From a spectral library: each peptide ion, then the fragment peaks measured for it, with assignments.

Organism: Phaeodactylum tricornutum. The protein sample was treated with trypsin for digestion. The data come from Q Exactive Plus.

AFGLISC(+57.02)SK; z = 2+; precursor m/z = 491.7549
764.392  22 = y7 / 598.391  9 / 594.290  17 = y5 / 481.206  23 = y4 / 394.173  8 = y3 / 276.133  15 = b3 / 273.118  5 / 234.144  8 = y2 / 233.127  5 / 219.112  15 = b2
201.123  6 = internal IS / 200.139  5 / 199.180  5 / 191.117  49 = a2 / 185.164  7 / 183.149  5 / 182.128  8 / 177.101  5 / 175.118  13 / 161.091  5
159.091  5 / 159.076  9 / 147.112  17 = y1 / 143.117  10 / 136.075  20 / 131.081  10 / 130.086  11 = y1-NH3 / 129.102  32 = y1-H2O / 120.081  82 = immonium F / 110.071  11
102.055  11 / 101.071  7 / 88.040  5 / 87.056  15 / 86.097  100 = immonium L/I / 84.081  24 = immonium K-NH3 / 84.045  13 / 74.061  11 / 72.081  37 / 70.066  51
Confidence: 0.99

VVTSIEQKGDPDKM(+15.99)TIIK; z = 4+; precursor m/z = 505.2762
1133.581  8 = y10 / 1069.585  7 = y10-CH4SO / 961.534  16 = y8 / 897.544  10 / 860.430  12 / 859.950  8 = y15(2+) / 859.412  16 / 816.434  9 = y14(2+) / 759.891  11 = y13(2+) / 758.364  10
751.395  8 / 750.886  7 = y13-H2O(2+) / 749.460  7 = y6 / 702.346  8 = internal PDKM(+15.99)TI / 686.859  9 = y12-NH3(2+) / 671.333  10 / 558.251  10 / 540.238  11 / 481.271  41 = y8(2+) / 449.272  15 = y8-CH4SO(2+)
412.179  6 / 301.149  7 = internal KGD / 284.158  11 / 260.195  19 = y2 / 258.106  7 = internal EQ / 240.132  10 / 239.149  8 / 215.138  7 = internal TI / 213.086  7 = internal DP / 201.122  14 = internal VT
199.143  25 = b2 / 189.086  20 = internal TS / 183.112  7 = internal VT-H2O / 175.118  8 / 173.127  34 = internal VT-CO / 171.148  100 = a2 / 161.091  23 = internal TS-CO / 147.112  31 = y1 / 143.117  11 / 143.081  9
Confidence: 0.99

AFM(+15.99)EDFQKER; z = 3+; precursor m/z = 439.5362
951.451  7 = y7 / 822.407  12 = y6 / 707.381  11 = y5 / 560.311  10 = y4 / 549.746  7 = y8(2+) / 532.230  8 / 517.747  10 = y8-CH4SO(2+) / 509.234  4 / 487.237  4 / 478.267  6
467.223  6 = y7-H2O(2+) / 432.256  16 = y3 / 411.708  4 = y6(2+) / 394.525  4 / 392.111  4 = internal M(+15.99)ED / 354.193  5 = y5(2+) / 304.160  9 = y2 / 301.129  4 / 233.128  4 / 231.114  4
219.112  5 = b2 / 218.149  4 / 214.086  12 / 204.134  3 / 201.123  4 / 197.128  8 / 191.117  31 = a2 / 185.091  6 / 175.119  24 = y1 / 159.076  4
147.112  9 / 143.118  5 / 136.075  13 / 130.086  7 / 129.102  32 / 129.065  4 / 120.081  100 = immonium F / 110.071  11 / 102.055  9 = immonium E / 101.071  7 = immonium Q
Confidence: 0.99